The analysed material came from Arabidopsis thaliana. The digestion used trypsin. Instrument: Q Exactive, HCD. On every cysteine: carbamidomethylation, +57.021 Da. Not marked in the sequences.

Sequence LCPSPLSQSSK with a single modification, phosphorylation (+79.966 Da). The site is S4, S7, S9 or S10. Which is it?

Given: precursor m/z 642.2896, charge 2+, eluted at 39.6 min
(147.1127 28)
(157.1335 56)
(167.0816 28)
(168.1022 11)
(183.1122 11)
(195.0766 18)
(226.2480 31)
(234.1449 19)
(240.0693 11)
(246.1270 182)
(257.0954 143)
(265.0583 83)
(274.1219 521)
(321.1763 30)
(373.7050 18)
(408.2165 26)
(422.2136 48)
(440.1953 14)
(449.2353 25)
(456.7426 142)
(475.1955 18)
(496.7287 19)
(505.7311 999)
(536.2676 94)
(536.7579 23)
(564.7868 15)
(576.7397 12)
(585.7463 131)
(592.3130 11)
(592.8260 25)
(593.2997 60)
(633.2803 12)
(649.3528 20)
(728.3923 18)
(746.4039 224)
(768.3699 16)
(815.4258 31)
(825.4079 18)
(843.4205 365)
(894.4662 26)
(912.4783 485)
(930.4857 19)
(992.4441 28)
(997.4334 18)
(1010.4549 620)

Position of the modification: S4. Written out: LCPS(+79.97)PLSQSSK. S4 fits y5 at 536.2676, y6 at 649.3528 and y7 at 746.4039; the alternative, S7, fails to. ion(s): y3 at 321.1763, y5 at 536.2676 and y7 at 746.4039 | fits: S4 | does not fit: S9. S4, not S10, is consistent with y3 at 321.1763, y5 at 536.2676 and y7 at 746.4039.

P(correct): 99%
Fragment ions:
y1	147.11
y2	234.14
y3	321.18
y4	449.24
y5	536.27
y6	649.35
y7	746.40
y7++	373.71
y9	1010.45
y9++	505.73
y10++	585.75
b2	274.12
y7-H2O	728.39
y8-H3PO4	815.43
y8-H3PO4++	408.22
y9-H3PO4	912.48
y9-H2O	992.44
y9-H3PO4++	456.74
y9-H2O++	496.73
y10-H3PO4++	536.76
y10-H2O++	576.74
b4-H3PO4	440.20
a2	246.13
parent-H3PO4++	593.30
parent-H2O++	633.28
internal PS(+79.97)	265.06
internal PS(+79.97)PL	475.20